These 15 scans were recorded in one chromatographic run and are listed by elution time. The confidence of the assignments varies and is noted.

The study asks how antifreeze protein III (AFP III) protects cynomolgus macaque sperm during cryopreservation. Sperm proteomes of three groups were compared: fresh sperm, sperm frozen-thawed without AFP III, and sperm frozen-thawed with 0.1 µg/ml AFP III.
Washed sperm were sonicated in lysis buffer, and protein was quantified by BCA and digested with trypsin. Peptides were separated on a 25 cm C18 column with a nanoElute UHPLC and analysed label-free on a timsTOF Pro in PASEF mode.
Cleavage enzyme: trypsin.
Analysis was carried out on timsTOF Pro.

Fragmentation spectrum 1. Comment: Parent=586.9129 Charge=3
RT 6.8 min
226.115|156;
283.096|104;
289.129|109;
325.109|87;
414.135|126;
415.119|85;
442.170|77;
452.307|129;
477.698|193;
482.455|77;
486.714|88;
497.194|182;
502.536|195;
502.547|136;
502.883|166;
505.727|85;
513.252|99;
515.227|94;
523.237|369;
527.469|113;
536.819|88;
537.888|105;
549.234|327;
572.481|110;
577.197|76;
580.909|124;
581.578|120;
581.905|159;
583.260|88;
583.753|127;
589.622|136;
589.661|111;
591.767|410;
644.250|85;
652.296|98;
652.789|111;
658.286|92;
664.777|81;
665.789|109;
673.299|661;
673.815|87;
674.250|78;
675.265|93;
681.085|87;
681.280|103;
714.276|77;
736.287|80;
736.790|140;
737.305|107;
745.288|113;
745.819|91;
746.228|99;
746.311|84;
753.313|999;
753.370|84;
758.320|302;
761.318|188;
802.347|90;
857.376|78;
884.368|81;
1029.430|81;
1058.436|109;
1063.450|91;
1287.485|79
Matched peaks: y4 (549.234); y6 (761.318); y8^2 (523.237); y9^2 (591.767); y10^2 (673.299); y11^2 (753.313); y11^3 (502.547); b4 (414.135); b5 (577.197); y2-17 (289.129); y9-17^2 (583.260); y10-17^2 (664.777); a3 (226.115); precursor-18^3 (580.909); y11^3 M+1 (502.883)
Proposed peptide: D[-18.0106]GVC[+57.0215]YHQRPDENMR
Estimated confidence: 40%

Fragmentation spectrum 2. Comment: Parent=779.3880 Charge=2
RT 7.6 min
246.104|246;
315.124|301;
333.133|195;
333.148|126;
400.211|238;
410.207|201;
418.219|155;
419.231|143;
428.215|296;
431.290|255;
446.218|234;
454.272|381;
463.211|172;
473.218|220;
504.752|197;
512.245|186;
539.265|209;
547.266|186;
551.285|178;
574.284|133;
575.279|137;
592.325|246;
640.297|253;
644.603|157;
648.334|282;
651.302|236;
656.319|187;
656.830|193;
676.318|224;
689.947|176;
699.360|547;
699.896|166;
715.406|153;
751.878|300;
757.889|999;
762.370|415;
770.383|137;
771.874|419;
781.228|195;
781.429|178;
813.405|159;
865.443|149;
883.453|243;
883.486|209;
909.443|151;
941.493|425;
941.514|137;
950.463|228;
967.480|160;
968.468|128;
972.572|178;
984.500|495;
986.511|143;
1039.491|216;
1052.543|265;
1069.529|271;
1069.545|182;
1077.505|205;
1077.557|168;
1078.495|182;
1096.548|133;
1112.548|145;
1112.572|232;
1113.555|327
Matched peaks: y4 (454.272); y7 (883.453); y8 (984.500); y9 (1112.572); y11^2 (656.830); b3 (246.104); b4 (333.133); b5 (446.218); b6 (574.284); y7-18 (865.443); y8-17 (967.480); y11-17^2 (648.334); b4-18 (315.124); b5-18 (428.215); precursor-18^2 (770.383); int EK[+43.0058]IH (551.285)
Proposed peptide: GSTSIQTEEK[+43.0058]IHGK
Estimated confidence: 35%

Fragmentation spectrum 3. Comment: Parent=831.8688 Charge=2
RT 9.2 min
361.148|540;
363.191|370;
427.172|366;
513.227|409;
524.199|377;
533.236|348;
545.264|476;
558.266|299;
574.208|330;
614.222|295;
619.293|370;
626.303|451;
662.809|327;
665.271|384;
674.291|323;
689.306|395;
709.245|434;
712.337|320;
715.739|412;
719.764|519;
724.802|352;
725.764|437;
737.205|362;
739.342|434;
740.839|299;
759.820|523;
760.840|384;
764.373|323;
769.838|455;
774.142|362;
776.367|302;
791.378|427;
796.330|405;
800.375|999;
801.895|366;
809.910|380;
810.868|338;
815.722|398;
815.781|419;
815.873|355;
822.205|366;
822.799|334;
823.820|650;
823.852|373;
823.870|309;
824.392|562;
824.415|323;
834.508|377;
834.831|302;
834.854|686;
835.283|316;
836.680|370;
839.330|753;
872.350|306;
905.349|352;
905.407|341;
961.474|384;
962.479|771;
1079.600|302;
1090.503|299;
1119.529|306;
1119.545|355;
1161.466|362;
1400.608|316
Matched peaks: y3 (363.191); y7 (824.415); y8 (961.474); y10^2 (545.264); y14^2 (776.367); b4 (427.172); b5 (574.208); b8 (839.330)
Proposed peptide: [-18.0106]-EVESM[+15.9949]GAHLNAYSTR
Estimated confidence: 30%

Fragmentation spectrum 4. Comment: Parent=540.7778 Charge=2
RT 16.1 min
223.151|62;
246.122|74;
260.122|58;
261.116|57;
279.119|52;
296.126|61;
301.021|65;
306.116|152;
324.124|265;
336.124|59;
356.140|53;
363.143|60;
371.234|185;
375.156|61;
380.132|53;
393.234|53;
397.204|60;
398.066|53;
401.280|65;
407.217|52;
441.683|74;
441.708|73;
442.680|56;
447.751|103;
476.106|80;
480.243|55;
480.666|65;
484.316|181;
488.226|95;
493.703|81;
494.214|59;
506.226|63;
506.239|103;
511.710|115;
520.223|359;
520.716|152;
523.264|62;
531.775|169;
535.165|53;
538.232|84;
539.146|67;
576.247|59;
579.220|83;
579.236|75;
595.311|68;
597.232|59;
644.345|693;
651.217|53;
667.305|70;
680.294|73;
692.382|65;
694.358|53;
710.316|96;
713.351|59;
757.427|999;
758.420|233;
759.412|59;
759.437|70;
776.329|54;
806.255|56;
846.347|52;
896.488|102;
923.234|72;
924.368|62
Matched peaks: y3 (371.234); y4 (484.316); y5 (644.345); y6 (757.427); y7^2 (447.751); b3 (324.124); b5 (597.232); b6 (710.316); b3-18 (306.116); b5-18 (579.220); a3 (296.126); precursor-18^2 (531.775)
Proposed peptide: EGHLC[+57.0215]LPVR
Estimated confidence: 99%
Theoretical neutral mass: 1079.5546 Da | Explained intensity: 43% | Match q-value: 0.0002

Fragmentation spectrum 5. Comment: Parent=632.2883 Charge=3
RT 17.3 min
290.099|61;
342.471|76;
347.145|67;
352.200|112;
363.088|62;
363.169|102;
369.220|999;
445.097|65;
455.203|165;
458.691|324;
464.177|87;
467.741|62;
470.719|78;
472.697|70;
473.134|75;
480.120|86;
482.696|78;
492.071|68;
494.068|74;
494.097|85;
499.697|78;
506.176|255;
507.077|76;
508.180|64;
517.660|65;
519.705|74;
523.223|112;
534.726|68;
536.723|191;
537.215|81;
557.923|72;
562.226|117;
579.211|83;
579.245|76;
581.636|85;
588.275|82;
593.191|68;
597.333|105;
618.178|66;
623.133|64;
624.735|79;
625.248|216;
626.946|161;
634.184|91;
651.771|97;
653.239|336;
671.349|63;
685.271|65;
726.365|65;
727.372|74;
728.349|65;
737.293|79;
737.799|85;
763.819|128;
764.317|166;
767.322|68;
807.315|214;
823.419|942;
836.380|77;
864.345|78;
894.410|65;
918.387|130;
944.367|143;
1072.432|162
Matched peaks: y3 (369.220); y5 (597.333); y6 (726.365); y7 (823.419); b4 (506.176); b5 (653.239); b7 (807.315); b8 (944.367); b8^2 (472.697); b9 (1072.432); b9^2 (536.723); b13^2 (763.819); y3-17 (352.200); y8-17^2 (467.741); a5 (625.248); b13^2 M+1 (764.317)
Proposed peptide: [-18.0106]-EPHC[+57.0215]FPGHQPELDPPR
Estimated confidence: 65%

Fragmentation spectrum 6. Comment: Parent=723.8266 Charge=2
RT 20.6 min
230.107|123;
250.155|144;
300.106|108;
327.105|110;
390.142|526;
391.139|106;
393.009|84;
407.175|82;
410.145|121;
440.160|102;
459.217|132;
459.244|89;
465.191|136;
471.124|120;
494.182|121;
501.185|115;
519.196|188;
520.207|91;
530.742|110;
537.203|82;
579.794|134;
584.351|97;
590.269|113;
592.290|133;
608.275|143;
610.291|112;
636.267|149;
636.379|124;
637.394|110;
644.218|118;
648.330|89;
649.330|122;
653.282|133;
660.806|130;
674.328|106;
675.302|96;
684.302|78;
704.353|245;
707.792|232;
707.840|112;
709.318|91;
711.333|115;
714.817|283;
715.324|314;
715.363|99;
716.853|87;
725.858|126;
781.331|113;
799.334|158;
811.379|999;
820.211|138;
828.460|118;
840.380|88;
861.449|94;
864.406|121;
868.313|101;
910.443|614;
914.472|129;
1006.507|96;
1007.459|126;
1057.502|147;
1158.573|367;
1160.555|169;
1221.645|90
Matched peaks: y6 (648.330); y7 (811.379); y8 (910.443); y9 (1057.502); y10 (1158.573); y10^2 (579.794); b3 (390.142); b4 (537.203); b5 (636.267); b6 (799.334); b4-18 (519.196); b6-18 (781.331); precursor-18^2 (714.817); precursor-17^2 (715.324)
Proposed peptide: C[+57.0215]QTFVYGGC[+57.0215]RAK
Estimated confidence: 80%

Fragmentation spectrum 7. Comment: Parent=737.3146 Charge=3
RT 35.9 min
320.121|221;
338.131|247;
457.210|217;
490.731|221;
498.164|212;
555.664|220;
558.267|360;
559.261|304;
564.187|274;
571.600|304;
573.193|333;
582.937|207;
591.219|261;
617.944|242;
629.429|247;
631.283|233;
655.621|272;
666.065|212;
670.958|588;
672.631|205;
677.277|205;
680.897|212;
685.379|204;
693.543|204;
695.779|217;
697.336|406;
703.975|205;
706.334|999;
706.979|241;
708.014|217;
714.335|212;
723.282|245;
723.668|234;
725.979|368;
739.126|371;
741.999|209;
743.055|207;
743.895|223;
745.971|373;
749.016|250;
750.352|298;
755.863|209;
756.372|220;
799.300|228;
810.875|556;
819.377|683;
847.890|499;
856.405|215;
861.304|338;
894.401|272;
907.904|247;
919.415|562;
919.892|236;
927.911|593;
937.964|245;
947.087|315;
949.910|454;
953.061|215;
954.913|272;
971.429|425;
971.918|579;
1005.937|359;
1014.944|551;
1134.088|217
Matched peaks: y5 (573.193); y7 (799.300); b5 (558.267); b13^2 (706.334); b15^2 (819.377); b16^2 (847.890); b17^2 (927.911); b18^2 (971.429); b19^2 (1014.944); y3-18 (338.131); y4-18 (498.164); y13-18^2 (695.779); b13-18^2 (697.336); b15-17^2 (810.875); b17-17^2 (919.415); b19-18^2 (1005.937)
Proposed peptide: ATFHTPFSHLGQSPEGC[+57.0215]SSY
Estimated confidence: 90%
Theoretical neutral mass: 2208.9535 Da | Explained intensity: 36% | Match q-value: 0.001

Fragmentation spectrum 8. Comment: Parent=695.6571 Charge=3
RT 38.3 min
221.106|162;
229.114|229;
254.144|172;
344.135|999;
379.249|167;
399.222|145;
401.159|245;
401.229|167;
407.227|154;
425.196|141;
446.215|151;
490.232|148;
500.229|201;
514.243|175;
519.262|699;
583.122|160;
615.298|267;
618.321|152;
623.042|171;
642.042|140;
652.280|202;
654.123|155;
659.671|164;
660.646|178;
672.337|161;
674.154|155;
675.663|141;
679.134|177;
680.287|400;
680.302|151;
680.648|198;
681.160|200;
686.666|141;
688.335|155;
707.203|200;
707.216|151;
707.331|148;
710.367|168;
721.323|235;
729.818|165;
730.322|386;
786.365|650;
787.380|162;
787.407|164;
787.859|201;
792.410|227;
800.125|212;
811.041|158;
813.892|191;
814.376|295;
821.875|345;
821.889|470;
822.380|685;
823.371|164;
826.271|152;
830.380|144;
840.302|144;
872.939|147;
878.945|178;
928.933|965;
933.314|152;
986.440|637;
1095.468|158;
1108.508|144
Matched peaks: y4 (519.262); y5 (618.321); y8^2 (490.232); y12^2 (680.302); y13^2 (729.818); y14^2 (786.365); y15^2 (821.889); y17^2 (928.933); y18^2 (986.440); b2 (229.114); b3 (344.135); b5 (514.243); y13-17^2 (721.323); b4-18 (425.196); int DVAI (399.222); int DDVA (401.159)
Proposed peptide: IDDVAIVGHADNSC[+57.0215]VWASR
Estimated confidence: 90%
Theoretical neutral mass: 2083.9745 Da | Explained intensity: 40% | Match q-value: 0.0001

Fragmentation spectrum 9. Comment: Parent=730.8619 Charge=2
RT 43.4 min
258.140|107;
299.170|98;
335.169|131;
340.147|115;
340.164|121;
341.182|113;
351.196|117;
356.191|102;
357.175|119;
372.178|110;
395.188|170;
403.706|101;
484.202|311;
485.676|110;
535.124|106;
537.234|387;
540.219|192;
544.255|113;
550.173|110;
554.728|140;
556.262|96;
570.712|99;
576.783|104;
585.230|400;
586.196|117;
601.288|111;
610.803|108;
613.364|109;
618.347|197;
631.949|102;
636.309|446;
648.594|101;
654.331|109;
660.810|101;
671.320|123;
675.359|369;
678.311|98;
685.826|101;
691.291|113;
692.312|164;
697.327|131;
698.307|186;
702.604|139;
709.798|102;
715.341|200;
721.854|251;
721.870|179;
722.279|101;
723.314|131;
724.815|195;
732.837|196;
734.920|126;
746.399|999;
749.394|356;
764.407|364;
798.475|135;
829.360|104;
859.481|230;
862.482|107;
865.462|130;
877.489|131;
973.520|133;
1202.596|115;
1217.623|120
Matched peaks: y6 (618.347); y7 (675.359); y8 (746.399); y9 (859.481); y10 (973.520); y12 (1217.623); b3 (357.175); b6 (715.341); b3-17 (340.147); b5-17 (585.230); b6-18 (697.327); b6-17 (698.307); precursor-18^2 (721.870); int NIA (299.170); int NIAG (356.191)
Proposed peptide: QDLMNIAGT[-18.0106]TLSSK
Estimated confidence: 10%
Other possibilities: QDLMNIAGTT[-18.0106]LSSK [10%]; QDLMNIAGTTLSS[-18.0106]K [10%]; QDLMNIAGTTLS[-18.0106]SK [10%]

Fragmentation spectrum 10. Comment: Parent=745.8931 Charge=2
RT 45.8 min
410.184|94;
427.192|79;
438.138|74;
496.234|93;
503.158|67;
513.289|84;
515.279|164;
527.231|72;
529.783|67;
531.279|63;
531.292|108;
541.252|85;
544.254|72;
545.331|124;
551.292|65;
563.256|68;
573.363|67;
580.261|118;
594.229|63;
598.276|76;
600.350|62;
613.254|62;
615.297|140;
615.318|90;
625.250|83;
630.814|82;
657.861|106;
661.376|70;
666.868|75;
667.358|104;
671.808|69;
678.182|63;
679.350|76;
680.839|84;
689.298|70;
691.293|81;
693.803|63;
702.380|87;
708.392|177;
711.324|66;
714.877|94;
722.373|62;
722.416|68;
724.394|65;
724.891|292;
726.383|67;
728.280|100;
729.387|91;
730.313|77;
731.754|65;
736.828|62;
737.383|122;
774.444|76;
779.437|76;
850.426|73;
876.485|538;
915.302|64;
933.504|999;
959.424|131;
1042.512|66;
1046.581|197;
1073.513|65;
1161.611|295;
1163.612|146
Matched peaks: y5 (545.331); y6 (708.392); y7 (779.437); y8 (876.485); y9 (933.504); y10 (1046.581); y11 (1161.611); y12^2 (666.868); b6 (615.318); y10-17^2 (515.279); y12-18^2 (657.861); b4-18 (427.192); b5-17 (541.252); b6-17 (598.276); precursor-17^2 (737.383)
Proposed peptide: TGK[+43.0058]DLGPAYSILGR
Estimated confidence: 75%
Other possibilities: [+43.0058]-TGKDLGPAYSILGR [15%]

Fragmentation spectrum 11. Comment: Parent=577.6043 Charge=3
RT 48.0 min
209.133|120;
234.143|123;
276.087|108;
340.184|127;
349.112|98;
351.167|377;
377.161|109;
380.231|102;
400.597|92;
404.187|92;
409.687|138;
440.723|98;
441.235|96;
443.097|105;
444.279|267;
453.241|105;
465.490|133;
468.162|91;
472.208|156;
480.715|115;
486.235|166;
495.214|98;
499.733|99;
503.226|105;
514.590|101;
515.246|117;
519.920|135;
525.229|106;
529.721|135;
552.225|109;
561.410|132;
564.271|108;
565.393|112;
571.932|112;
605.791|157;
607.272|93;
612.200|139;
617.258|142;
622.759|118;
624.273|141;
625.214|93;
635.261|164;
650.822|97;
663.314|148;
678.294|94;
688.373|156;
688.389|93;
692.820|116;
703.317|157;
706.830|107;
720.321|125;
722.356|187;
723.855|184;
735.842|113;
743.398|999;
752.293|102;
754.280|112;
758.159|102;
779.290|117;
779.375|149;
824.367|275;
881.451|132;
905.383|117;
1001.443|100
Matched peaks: precursor-17^3 (571.932)
Proposed peptide: NFSQPT[-18.0106]DNPTMDLLR
Estimated confidence: 10%
Other possibilities: NFSQPTDNPT[-18.0106]MDLLR [10%]; NFS[-18.0106]QPTDNPTMDLLR [5%]; NFSQPTD[-18.0106]NPTMDLLR [5%]

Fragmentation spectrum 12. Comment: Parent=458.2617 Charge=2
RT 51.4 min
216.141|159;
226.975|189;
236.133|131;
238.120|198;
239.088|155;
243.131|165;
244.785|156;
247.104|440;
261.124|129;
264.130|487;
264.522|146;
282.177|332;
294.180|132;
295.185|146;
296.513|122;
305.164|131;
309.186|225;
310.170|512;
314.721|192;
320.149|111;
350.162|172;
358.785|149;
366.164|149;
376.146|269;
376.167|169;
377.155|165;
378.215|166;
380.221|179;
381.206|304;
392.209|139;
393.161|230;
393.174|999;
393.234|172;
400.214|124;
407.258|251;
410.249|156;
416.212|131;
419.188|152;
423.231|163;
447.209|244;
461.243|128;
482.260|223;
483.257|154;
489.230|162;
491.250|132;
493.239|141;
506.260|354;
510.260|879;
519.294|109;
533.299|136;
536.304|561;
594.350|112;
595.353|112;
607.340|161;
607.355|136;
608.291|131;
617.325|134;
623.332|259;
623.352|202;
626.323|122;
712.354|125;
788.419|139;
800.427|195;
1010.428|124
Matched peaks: -
Proposed peptide: no reliable match

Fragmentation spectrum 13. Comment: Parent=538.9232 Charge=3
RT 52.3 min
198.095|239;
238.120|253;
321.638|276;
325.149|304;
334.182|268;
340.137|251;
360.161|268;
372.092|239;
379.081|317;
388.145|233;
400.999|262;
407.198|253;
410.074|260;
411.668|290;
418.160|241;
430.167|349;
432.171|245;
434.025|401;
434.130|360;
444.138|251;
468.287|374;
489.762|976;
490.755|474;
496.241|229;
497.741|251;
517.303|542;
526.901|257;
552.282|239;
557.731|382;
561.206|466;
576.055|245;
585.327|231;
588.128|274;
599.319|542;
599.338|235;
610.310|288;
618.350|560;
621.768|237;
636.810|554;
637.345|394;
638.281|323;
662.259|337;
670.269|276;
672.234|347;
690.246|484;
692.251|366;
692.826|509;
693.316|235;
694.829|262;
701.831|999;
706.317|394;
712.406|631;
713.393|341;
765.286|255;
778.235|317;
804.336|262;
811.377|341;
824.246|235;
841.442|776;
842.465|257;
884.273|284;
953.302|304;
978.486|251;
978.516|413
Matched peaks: y4 (468.287); y5 (599.338); y6 (712.406); y7 (841.442); y8 (978.516); y8^2 (489.762); y10^2 (636.810); y11-17^2 (692.826); b3-18 (325.149)
Proposed peptide: NVEMYHEIMHALK
Estimated confidence: 85%
Theoretical neutral mass: 1613.7694 Da | Explained intensity: 21% | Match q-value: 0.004

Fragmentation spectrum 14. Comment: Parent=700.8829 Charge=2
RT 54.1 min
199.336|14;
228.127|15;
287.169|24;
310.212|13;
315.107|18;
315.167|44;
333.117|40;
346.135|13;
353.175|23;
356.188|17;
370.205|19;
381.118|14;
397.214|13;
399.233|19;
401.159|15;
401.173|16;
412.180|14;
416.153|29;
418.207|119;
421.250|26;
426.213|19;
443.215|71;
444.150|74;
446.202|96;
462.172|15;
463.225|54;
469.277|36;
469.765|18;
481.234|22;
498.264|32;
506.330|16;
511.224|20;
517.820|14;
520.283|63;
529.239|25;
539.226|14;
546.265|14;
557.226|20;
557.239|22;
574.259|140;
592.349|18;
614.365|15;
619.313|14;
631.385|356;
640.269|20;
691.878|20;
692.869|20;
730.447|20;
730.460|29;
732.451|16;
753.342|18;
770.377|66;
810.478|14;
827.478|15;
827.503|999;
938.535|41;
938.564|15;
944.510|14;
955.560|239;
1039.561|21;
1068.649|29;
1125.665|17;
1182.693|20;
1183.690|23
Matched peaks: y3 (421.250); y5 (631.385); y6 (730.460); y7 (827.503); y8 (955.560); y9 (1068.649); y10 (1125.665); y11 (1182.693); b4 (333.117); b5 (446.202); b6 (574.259); b8 (770.377); y5-17 (614.365); y7-17 (810.478); y8-17 (938.535); y8-17^2 (469.765); b4-18 (315.107); b6-17 (557.239); b8-17 (753.342); a5 (418.207); a6 (546.265); precursor-18^2 (691.878); int GGLQ (356.188); int PVPIV (506.330); y11 M+1 (1183.690)
Proposed peptide: MSGGLQPVPIVFR
Estimated confidence: 99%
Theoretical neutral mass: 1399.7646 Da | Explained intensity: 72% | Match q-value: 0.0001

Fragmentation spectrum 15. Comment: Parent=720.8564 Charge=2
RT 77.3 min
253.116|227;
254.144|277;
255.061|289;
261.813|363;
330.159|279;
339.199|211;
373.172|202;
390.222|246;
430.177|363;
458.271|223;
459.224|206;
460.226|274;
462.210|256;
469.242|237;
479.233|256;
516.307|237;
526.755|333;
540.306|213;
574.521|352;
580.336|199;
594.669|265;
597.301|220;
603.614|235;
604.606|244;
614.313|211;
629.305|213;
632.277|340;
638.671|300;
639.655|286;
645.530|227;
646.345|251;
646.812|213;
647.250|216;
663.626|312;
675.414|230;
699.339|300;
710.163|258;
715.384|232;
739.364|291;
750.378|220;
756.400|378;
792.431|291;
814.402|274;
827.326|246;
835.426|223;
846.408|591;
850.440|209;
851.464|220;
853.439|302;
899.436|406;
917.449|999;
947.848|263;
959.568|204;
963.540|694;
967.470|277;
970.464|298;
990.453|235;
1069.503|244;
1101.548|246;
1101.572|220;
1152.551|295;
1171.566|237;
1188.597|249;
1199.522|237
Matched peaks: y2 (253.116); b8 (846.408); b9 (917.449); b11 (1101.572); b12 (1188.597); b6-18 (632.277); b9-18 (899.436); b10-18 (970.464)
Proposed peptide: LFGATC[+57.0215]PVAALSSF
Estimated confidence: 65%